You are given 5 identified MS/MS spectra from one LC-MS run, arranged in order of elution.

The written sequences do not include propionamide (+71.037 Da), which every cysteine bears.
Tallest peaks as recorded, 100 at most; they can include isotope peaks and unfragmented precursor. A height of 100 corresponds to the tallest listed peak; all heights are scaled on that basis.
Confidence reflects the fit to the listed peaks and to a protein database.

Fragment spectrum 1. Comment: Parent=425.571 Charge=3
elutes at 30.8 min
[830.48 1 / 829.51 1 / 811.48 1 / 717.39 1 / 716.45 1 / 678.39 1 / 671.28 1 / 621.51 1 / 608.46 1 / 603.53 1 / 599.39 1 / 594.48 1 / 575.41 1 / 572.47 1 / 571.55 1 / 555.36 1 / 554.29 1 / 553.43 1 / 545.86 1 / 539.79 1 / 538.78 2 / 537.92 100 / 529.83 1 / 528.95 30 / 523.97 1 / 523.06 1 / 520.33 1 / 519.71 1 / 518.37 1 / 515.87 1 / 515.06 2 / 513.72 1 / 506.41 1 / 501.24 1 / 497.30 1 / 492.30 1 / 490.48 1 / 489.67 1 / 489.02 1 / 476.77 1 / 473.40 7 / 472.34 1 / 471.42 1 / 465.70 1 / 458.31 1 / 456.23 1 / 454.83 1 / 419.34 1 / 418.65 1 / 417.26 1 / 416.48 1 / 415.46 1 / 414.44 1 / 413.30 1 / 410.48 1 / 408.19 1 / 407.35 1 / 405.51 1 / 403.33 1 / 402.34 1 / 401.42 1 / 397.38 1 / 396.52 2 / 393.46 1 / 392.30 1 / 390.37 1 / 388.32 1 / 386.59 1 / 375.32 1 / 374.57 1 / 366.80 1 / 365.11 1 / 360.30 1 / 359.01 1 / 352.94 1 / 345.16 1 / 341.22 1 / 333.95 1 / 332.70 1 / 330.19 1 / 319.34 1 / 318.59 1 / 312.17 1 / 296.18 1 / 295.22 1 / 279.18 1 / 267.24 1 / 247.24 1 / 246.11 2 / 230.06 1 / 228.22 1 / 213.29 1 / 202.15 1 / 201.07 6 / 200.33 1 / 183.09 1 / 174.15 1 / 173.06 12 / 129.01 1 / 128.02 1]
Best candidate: SIETKPFPEVK (0.90)
Monoisotopic mass: 1273.6918 Da
Matched intensity: 82%
Precursor neutral mass: 1273.691 Da
Ions assigned: 173.06 a2, 201.07 b2, 246.11 y2, 396.52 y10 3+, 473.40 y8 2+, 528.95 y9-H2O 2+, 537.92 y9 2+

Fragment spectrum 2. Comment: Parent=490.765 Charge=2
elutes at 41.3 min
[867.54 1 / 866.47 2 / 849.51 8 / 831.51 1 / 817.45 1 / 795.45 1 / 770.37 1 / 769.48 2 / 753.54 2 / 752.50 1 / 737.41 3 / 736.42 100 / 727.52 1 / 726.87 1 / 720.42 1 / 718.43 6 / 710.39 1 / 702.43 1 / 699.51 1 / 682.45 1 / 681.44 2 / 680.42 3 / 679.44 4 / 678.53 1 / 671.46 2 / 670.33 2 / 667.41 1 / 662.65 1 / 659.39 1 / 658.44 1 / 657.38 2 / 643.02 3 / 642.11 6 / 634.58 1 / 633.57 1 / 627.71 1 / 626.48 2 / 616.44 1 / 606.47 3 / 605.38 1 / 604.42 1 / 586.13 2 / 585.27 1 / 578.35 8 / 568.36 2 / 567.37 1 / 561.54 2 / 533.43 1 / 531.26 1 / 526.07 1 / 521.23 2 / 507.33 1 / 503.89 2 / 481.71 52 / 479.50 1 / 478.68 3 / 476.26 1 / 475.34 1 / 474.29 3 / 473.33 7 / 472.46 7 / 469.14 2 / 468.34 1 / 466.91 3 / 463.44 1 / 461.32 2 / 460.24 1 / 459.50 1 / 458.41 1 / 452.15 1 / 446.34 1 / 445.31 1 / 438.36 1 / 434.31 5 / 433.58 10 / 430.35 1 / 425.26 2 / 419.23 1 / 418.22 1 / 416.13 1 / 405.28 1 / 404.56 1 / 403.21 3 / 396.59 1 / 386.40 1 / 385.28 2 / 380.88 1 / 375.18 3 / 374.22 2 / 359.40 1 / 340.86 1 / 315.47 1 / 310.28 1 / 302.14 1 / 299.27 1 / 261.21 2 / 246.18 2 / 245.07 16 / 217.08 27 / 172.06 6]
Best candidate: MIGTGFIGGK (0.99)
Monoisotopic mass: 979.5161 Da
Matched intensity: 60%
Precursor neutral mass: 979.515 Da
Ions assigned: 217.08 a2, 245.07 b2, 375.18 a4, 385.28 b4-H2O, 403.21 b4, 425.26 y9 2+, 481.71 precursor-H2O 2+, 578.35 y6, 679.44 y7, 718.43 y8-H2O, 736.42 y8, 737.41 y8 M+1, 849.51 y9

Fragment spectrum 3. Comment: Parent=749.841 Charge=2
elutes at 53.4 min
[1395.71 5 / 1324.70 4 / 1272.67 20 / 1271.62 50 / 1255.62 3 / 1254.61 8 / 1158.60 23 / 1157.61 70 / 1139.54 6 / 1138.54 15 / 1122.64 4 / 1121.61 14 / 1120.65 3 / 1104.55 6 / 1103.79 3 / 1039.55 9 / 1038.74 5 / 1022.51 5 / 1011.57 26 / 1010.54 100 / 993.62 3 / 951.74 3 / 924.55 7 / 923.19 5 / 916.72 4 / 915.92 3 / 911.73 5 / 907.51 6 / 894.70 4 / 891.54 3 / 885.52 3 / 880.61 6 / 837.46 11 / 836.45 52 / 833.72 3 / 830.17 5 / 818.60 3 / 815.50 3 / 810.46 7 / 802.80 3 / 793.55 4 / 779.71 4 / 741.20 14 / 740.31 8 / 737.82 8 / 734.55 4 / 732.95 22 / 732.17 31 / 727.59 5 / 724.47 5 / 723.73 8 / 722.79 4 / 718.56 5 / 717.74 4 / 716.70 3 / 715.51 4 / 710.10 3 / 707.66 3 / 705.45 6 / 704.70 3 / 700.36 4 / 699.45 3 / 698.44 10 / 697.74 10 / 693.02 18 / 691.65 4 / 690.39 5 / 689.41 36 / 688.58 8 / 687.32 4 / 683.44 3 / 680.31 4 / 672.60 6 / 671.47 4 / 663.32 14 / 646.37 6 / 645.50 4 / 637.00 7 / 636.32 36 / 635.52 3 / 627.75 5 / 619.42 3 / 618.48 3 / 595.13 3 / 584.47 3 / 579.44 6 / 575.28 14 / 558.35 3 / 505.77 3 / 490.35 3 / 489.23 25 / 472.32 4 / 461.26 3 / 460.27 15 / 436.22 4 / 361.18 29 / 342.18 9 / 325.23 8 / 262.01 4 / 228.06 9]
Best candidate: NLNFCFNDVGER (0.99)
Monoisotopic mass: 1497.6671 Da
Matched intensity: 68%
Precursor neutral mass: 1497.667 Da
Ions assigned: 228.06 b2, 325.23 b3-NH3, 342.18 b3, 361.18 y3, 460.27 y4, 472.32 b4-NH3, 489.23 b4, 490.35 b4 M+1, 505.77 y8 2+, 558.35 y5-NH3, 575.28 y5, 636.32 y10 2+, 646.37 b5-NH3, 663.32 b5, 689.41 y6, 690.39 y6 M+1, 693.02 y11 2+, 741.20 precursor-H2O 2+, 810.46 b6, 836.45 y7, 837.46 y7 M+1, 907.51 b7-NH3, 924.55 b7, 1010.54 y8, 1011.57 y8 M+1, 1022.51 b8-NH3, 1039.55 b8, 1121.61 b9-NH3, 1122.64 b9-NH3 M+1, 1138.54 b9, 1157.61 y9, 1158.60 y9 M+1, 1254.61 y10-NH3, 1255.62 y10-NH3 M+1, 1271.62 y10, 1272.67 y10 M+1, 1324.70 b11

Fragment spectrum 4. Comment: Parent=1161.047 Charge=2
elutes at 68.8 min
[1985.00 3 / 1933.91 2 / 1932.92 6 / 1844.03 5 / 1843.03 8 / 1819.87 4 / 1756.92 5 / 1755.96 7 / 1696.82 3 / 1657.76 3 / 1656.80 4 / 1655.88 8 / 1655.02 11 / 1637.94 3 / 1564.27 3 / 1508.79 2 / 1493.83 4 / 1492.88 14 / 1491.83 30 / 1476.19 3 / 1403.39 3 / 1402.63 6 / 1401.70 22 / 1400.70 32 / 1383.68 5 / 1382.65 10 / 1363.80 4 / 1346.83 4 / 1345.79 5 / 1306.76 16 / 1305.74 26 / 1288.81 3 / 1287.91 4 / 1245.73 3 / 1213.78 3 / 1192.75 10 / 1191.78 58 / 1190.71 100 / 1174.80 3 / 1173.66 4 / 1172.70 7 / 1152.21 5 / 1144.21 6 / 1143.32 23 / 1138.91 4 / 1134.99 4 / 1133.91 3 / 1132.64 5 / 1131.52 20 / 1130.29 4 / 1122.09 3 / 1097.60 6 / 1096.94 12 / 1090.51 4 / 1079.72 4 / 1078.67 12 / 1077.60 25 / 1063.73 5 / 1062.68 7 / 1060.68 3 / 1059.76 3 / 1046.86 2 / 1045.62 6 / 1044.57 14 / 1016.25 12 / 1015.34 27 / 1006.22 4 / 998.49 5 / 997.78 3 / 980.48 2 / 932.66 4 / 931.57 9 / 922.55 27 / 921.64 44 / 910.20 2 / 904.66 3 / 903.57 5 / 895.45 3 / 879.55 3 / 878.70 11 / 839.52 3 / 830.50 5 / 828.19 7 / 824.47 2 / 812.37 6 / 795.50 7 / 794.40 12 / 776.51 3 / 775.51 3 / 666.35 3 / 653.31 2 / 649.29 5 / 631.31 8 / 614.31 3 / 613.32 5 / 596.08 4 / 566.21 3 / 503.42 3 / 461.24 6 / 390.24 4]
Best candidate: EYWSTYWDIRPGTYLAGDK (0.99)
Monoisotopic mass: 2320.0800 Da
Matched intensity: 66%
Precursor neutral mass: 2320.079 Da
Ions assigned: 390.24 y4, 461.24 b3-H2O, 503.42 y5, 566.21 b4, 666.35 y6, 812.37 b6-H2O, 824.47 y8, 830.50 b6, 878.70 y15 2+, 903.57 y9-H2O, 904.66 y9-H2O M+1, 921.64 y9, 922.55 y9 M+1, 998.49 b7-H2O, 1015.34 y17 2+, 1060.68 y10-NH3, 1077.60 y10, 1078.67 y10 M+1, 1096.94 y18 2+, 1131.52 b8, 1132.64 b8 M+1, 1152.21 precursor-H2O 2+, 1172.70 y11-H2O, 1190.71 y11, 1191.78 y11 M+1, 1305.74 y12, 1306.76 y12 M+1, 1382.65 b10-H2O, 1400.70 b10, 1401.70 b10 M+1, 1491.83 y13, 1492.88 y13 M+1, 1655.02 y14, 1755.96 y15, 1756.92 y15 M+1, 1843.03 y16, 1844.03 y16 M+1, 1985.00 b16-H2O

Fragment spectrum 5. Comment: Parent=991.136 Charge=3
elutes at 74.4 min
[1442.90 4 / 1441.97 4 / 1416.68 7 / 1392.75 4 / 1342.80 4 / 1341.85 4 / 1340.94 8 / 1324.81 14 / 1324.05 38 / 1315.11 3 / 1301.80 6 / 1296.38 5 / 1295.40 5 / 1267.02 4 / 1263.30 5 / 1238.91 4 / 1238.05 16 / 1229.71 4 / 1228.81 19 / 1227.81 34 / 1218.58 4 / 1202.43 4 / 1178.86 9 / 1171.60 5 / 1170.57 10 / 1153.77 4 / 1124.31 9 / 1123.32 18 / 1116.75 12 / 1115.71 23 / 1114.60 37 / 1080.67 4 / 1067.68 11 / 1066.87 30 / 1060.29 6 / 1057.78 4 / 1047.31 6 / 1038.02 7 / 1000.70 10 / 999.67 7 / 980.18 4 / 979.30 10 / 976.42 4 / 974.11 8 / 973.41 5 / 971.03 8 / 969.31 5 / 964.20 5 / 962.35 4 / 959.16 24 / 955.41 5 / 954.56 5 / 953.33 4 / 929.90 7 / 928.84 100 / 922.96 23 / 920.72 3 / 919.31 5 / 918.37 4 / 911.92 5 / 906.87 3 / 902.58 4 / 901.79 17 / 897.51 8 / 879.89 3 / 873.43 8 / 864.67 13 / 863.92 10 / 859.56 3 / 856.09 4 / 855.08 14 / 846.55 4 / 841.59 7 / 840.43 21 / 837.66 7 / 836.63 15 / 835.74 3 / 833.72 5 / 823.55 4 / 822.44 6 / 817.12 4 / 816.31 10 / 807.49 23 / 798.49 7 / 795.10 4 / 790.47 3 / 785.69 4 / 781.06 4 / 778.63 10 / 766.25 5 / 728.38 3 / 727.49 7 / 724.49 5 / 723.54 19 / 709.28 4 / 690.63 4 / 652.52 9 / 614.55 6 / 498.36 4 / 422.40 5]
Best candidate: STHGDTQLGGTDMDNTLIDYIATEFKK (0.99)
Monoisotopic mass: 2970.3917 Da
Matched intensity: 62%
Precursor neutral mass: 2970.386 Da
Ions assigned: 422.40 y3, 498.36 b5, 652.52 y5, 723.54 y6, 724.49 y6 M+1, 727.49 b7, 728.38 b7 M+1, 778.63 y13 2+, 807.49 b16-H2O 2+, 816.31 b16 2+, 822.44 b8-H2O, 823.55 b8-H2O M+1, 836.63 y7, 837.66 y7 M+1, 840.43 b8, 841.59 b8 M+1, 863.92 b17-H2O 2+ or y23 3+, 897.51 b9, 901.79 y15 2+, 928.84 y25 3+, 954.56 b10, 959.16 y16 2+, 999.67 y8, 1000.70 y17-H2O 2+, 1066.87 y19 2+, 1114.60 y9, 1115.71 y9 M+1, 1123.32 y20 2+, 1170.57 b12, 1171.60 b12 M+1, 1227.81 y10, 1228.81 y10 M+1, 1238.05 y22 2+, 1295.40 y23 2+, 1324.05 y24 2+, 1416.68 b14, 1441.97 y12, 1442.90 y26 2+

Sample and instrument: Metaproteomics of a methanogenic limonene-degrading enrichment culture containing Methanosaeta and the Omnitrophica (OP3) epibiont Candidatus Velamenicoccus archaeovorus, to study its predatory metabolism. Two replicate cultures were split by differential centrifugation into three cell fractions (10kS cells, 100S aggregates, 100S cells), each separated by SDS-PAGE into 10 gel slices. Proteolysis was carried out with trypsin. Precursors were fragmented using CID; instrument: LTQ Orbitrap Velos. MS2 resolution: low (0.5 m/z tolerance).